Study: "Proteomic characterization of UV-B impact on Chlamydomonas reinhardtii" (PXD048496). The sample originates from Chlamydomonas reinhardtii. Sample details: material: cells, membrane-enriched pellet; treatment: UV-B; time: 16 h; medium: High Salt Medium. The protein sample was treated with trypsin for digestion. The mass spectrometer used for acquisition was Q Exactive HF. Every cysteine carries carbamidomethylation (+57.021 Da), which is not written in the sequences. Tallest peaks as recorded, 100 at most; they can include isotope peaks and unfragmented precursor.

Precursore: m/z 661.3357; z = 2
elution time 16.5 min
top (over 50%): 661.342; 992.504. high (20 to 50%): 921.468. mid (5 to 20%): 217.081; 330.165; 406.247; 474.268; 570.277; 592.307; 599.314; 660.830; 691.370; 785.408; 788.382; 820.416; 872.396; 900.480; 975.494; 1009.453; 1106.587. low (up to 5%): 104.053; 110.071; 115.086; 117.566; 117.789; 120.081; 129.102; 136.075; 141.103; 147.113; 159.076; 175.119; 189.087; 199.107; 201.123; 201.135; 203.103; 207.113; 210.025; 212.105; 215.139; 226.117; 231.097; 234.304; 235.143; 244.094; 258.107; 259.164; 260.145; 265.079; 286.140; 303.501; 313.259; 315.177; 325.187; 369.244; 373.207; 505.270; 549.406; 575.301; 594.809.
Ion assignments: {"147.113": "y1", "406.247": "y3", "592.307": "y5", "820.416": "y7", "921.468": "y8", "992.504": "y9", "217.081": "b2", "330.165": "b3", "129.102": "y1-H2O", "189.087": "a2", "203.103": "TE-CO internal", "231.097": "TE internal", "286.140": "VAD internal", "104.053": "imm. M"}
Call: SEIATEVADMKK (almost certain)
Mods: none; Molecular formula: C55H96N14O21S; Calculated mass: 1320.6595 Da; Mass error: -2.0 ppm; Backbone bonds with an ion: 7 of 11; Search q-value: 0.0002; From protein: Uncharacterized protein (CHLRE_03g182450v5, A8JH65); Location: 59-70; Observed mass: 1320.657 Da; Residues whose order the peaks leave open: S1-E2, E6-V7, A8-D9, M10-K11